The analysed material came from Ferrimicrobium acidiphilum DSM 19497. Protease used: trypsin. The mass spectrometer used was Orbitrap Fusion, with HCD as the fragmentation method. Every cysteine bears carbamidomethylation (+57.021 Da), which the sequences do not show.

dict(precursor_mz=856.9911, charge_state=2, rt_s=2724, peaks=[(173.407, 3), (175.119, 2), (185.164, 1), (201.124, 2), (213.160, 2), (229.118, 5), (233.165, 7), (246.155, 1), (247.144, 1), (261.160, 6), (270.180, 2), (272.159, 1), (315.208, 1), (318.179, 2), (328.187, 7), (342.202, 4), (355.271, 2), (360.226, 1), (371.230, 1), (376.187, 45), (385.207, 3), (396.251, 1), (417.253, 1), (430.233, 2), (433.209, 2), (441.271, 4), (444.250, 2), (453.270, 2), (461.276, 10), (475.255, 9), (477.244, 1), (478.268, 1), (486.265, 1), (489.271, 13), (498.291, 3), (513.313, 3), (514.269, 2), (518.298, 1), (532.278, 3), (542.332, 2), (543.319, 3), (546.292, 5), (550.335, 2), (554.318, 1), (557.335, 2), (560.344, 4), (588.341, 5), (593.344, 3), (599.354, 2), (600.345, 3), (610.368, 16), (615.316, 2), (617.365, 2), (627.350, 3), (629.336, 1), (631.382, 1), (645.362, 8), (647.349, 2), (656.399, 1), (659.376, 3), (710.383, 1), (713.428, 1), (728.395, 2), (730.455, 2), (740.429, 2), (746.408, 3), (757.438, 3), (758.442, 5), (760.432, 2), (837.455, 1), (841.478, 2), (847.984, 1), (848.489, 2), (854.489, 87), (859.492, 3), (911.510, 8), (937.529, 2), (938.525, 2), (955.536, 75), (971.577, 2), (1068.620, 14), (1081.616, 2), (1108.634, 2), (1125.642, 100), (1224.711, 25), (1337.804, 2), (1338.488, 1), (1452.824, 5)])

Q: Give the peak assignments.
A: {"175.119": "y1", "246.155": "y2", "513.313": "y5", "610.368": "y6", "757.438": "y7", "854.489": "y8", "955.536": "y9", "478.268": "y9++", "1068.620": "y10", "1125.642": "y11", "1224.711": "y12", "1337.804": "y13", "1452.824": "y14", "261.160": "b2", "376.187": "b3", "489.271": "b4", "588.341": "b5", "645.362": "b6", "758.442": "b7", "859.492": "b8", "593.344": "y6-NH3", "837.455": "y8-NH3", "937.529": "y9-H2O", "554.318": "y11-H2O++", "627.350": "b6-H2O", "740.429": "b7-H2O", "841.478": "b8-H2O", "233.165": "a2", "461.276": "a4", "560.344": "a5", "617.365": "a6", "730.455": "a7", "847.984": "parent-H2O++", "185.164": "internal-LV-CO", "201.124": "internal-LD-CO", "213.160": "internal-LV", "229.118": "internal-LD", "270.180": "internal-LVG", "272.159": "internal-GIT", "328.187": "internal-DLV", "342.202": "internal-LDL", "371.230": "internal-VGIT", "385.207": "internal-DLVG", "441.271": "internal-LDLV", "848.489": "parent-H2O++ isotope"}

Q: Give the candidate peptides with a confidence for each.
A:
1) FLDLVGITPFPPAVAR, probability 99%

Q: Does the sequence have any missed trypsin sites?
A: There are none.

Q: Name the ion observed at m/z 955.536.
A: The peak at m/z 955.536 comes from y9, that is, the last 9 residues (TPFPPAVAR), charge 1+.

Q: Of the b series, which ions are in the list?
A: b2, b3, b4, b5, b6, b7 and b8.